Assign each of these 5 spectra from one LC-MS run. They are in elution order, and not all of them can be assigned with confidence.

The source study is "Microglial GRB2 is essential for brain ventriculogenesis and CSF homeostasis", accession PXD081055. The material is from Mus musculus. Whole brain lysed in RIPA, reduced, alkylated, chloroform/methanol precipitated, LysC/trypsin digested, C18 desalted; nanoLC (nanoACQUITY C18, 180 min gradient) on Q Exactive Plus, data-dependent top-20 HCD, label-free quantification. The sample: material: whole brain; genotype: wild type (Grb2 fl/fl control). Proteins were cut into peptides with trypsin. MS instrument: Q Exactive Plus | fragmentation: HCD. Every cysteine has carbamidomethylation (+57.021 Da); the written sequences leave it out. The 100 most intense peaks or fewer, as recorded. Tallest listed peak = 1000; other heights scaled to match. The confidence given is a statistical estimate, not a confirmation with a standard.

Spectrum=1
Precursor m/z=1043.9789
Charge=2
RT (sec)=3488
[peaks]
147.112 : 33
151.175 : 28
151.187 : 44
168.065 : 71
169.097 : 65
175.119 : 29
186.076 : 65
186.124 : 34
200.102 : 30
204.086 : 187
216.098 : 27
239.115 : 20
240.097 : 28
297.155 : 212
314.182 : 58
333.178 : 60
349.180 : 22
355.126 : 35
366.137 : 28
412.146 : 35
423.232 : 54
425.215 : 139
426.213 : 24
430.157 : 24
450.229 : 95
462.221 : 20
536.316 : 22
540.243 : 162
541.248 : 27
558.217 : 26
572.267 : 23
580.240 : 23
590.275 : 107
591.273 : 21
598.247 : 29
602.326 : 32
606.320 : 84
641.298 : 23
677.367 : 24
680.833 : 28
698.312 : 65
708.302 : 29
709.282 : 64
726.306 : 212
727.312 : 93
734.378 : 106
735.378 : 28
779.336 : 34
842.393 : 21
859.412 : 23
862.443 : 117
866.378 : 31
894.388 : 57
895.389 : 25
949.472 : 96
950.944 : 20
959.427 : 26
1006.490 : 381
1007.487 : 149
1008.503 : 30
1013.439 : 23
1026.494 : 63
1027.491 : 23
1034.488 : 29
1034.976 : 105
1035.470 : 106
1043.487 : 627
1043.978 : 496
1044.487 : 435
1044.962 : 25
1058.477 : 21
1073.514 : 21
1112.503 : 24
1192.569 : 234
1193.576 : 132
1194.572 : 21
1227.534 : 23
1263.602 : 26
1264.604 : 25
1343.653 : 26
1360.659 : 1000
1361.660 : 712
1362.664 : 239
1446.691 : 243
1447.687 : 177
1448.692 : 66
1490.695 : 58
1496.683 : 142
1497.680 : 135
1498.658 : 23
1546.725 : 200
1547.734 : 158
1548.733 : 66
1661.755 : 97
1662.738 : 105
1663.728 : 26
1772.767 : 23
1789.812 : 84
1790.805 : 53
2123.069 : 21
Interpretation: PAQQDGEPAWGSGAGAGVTSSR via the M+1 peak [0.90]
What each peak is:
b2 169.097
y1 175.119
internal AQ 200.102
internal SGA 216.098
b3 297.155
y3 349.180
b4 425.215
internal QDGE 430.157
y4 450.229
b5 540.243
b5 isotope 541.248
b6-NH3 580.240
y6 606.320
y15^2+ 680.833
a7 698.312
b7-H2O 708.302
b7-NH3 709.282
b7 726.306
b7 isotope 727.312
y8 734.378
y8 isotope 735.378
y10 862.443
b9 894.388
b9 isotope 895.389
y11 949.472
y20^2+ 959.427
y12 1006.490
y12 isotope 1007.487
prec-H2O^2+ 1034.488
prec-NH3^2+ 1034.976
prec-NH3^2+ isotope 1035.470
prec^2+ 1043.487
y13 1192.569
y13 isotope 1193.576
y13 2nd isotope 1194.572
y14 1263.602
y14 isotope 1264.604
y15 1360.659
y15 isotope 1361.660
y15 2nd isotope 1362.664
y17 1546.725
y17 isotope 1547.734
y17 2nd isotope 1548.733
y18 1661.755
y19-NH3 1772.767
y19 1789.812
y19 isotope 1790.805

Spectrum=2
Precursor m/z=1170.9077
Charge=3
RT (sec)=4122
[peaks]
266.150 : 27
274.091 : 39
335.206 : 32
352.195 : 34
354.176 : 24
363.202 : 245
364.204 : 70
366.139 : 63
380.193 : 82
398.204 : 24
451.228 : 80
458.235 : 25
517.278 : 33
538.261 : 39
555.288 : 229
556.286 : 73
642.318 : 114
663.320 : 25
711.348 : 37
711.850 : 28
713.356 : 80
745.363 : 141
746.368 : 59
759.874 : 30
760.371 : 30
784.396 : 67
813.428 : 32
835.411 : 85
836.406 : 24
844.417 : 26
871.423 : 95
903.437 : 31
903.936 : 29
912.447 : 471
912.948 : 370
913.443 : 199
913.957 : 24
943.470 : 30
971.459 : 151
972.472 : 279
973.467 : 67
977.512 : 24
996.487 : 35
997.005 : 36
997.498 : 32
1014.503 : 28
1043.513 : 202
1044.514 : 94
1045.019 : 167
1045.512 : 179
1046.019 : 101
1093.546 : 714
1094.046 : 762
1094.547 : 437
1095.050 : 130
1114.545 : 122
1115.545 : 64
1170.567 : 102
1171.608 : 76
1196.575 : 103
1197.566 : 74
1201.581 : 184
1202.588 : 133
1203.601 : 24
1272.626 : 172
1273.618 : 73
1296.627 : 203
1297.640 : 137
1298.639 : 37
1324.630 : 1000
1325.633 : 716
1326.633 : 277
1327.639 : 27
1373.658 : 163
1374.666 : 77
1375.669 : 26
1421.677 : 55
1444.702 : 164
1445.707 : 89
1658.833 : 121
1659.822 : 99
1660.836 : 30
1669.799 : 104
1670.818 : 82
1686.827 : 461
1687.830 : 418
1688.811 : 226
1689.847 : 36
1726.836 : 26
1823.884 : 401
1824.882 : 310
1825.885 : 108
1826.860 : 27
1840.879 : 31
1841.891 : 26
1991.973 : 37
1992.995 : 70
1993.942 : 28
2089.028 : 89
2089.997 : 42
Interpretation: unidentified

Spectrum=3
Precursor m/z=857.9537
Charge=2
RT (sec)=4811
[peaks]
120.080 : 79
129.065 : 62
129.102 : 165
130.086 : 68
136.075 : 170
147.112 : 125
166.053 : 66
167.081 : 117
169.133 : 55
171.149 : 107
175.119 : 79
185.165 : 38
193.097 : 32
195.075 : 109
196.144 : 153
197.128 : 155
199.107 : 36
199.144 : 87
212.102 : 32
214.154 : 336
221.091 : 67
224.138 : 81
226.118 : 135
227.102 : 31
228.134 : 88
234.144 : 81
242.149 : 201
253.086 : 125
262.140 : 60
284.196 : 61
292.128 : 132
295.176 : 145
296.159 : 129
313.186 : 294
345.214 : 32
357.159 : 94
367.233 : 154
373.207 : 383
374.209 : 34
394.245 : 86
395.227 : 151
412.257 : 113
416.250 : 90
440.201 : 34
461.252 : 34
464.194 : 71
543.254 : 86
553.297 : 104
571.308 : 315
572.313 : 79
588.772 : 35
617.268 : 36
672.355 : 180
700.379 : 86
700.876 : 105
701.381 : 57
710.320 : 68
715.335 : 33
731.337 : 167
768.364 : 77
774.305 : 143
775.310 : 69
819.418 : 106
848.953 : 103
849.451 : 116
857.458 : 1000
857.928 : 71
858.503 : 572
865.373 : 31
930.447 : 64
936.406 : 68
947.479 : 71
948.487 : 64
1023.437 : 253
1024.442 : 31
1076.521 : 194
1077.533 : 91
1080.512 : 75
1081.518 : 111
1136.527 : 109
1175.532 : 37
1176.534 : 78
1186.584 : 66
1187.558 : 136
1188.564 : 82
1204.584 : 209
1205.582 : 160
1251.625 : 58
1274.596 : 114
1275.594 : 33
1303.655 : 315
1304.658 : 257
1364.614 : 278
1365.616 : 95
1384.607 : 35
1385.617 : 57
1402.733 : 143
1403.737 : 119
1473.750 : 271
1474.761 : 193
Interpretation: QIAVVQEQFTPTPEK [0.99]
What each peak is:
Imm-F 120.080
y1-H2O 129.102
y1-NH3 130.086
y1 147.112
internal VV-CO 171.149
internal TP 199.107
internal VV 199.144
a2 214.154
b2-H2O 224.138
internal PE 227.102
internal VQ 228.134
b2 242.149
internal IAV 284.196
b3-H2O 295.176
b3-NH3 296.159
b3 313.186
y3 373.207
y3 isotope 374.209
b4-H2O 394.245
b4-NH3 395.227
b4 412.257
y5-H2O 553.297
y5 571.308
y5 isotope 572.313
y6 672.355
y7 819.418
prec-H2O^2+ 848.953
prec-H2O^2+ isotope 849.451
y8-NH3 930.447
y8 947.479
y8 isotope 948.487
y9 1076.521
y9 isotope 1077.533
y10-H2O 1186.584
y10-NH3 1187.558
y10-NH3 isotope 1188.564
y10 1204.584
y10 isotope 1205.582
y11 1303.655
y11 isotope 1304.658
y12 1402.733
y12 isotope 1403.737
y13 1473.750
y13 isotope 1474.761

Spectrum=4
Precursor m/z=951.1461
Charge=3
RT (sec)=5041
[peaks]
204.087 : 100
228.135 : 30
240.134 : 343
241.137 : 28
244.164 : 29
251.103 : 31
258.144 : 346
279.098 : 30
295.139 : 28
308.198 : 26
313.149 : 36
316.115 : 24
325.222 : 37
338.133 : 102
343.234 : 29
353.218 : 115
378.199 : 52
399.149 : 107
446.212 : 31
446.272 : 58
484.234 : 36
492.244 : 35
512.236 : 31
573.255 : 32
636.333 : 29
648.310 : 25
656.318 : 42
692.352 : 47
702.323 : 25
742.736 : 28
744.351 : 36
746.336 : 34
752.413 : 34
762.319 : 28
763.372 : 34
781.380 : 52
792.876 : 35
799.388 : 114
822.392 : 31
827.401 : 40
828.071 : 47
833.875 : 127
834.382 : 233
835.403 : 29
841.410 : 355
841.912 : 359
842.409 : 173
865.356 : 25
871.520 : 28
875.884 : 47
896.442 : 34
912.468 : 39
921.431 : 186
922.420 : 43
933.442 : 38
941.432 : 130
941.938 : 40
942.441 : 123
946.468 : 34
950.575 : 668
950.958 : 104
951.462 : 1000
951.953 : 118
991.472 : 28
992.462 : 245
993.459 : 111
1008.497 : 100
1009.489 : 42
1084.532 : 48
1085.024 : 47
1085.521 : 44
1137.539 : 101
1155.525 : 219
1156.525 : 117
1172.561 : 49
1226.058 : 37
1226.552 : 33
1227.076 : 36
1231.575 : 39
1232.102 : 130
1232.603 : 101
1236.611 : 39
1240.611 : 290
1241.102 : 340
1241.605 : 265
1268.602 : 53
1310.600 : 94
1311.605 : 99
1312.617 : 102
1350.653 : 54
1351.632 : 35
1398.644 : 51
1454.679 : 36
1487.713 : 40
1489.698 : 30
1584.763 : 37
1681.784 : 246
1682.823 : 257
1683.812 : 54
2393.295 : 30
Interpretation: GISLPSQTGTNLPPHNVEGTSASLNSGSK via the M+1 peak [0.99]
What each peak is:
internal NL 228.135
b3-H2O 240.134
b3-H2O isotope 241.137
b3 258.144
internal PSQ-H2O 295.139
internal LPP 308.198
internal PSQ 313.149
b4-H2O 353.218
y4 378.199
internal PPHN 446.212
y5 492.244
y7 692.352
y15^2+ 744.351
y16^2+ 792.876
y17^2+ 841.410
y17^2+ isotope 841.912
y17^2+ 2nd isotope 842.409
y19-NH3^2+ 946.468
y11-NH3 991.472
y11 1008.497
y22^2+ 1084.532
y22^2+ isotope 1085.024
y22^2+ 2nd isotope 1085.521
y12 1137.539
y25-NH3^2+ 1232.102
y25-NH3^2+ isotope 1232.603
y13 1236.611
y25^2+ 1240.611
y14 1350.653
y15 1487.713
y16 1584.763

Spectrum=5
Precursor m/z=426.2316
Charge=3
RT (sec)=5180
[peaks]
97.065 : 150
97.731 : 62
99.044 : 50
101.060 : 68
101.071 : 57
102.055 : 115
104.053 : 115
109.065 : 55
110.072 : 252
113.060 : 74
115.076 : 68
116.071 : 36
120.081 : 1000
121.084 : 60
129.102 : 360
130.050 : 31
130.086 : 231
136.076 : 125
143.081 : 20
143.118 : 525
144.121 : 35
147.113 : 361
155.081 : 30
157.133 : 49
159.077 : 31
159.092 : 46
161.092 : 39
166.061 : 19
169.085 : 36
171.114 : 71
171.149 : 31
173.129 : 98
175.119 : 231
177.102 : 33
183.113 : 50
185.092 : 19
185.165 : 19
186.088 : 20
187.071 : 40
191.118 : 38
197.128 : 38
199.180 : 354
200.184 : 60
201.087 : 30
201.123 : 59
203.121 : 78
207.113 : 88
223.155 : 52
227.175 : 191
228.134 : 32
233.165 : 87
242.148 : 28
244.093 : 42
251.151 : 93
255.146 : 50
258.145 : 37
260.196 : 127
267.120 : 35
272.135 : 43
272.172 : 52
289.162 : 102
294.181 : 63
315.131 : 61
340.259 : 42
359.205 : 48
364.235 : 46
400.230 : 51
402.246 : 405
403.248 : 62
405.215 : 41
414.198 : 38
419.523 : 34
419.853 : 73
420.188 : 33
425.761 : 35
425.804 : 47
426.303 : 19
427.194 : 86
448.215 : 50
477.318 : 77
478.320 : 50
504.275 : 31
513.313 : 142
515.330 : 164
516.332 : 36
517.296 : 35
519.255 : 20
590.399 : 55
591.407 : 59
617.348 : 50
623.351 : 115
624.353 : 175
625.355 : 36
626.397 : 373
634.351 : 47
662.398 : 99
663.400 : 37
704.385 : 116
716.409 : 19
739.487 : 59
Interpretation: VANEAEFILNR via the M+1 peak [0.90]
What each peak is:
Imm-E 102.055
Imm-F 120.081
Imm-F isotope 121.084
a2 143.118
a2 isotope 144.121
b2 171.114
y1 175.119
y2-NH3 272.135
y2 289.162
internal ANE 315.131
y3 402.246
y3 isotope 403.248
b4 414.198
y4 515.330
y4 isotope 516.332
y5 662.398
y5 isotope 663.400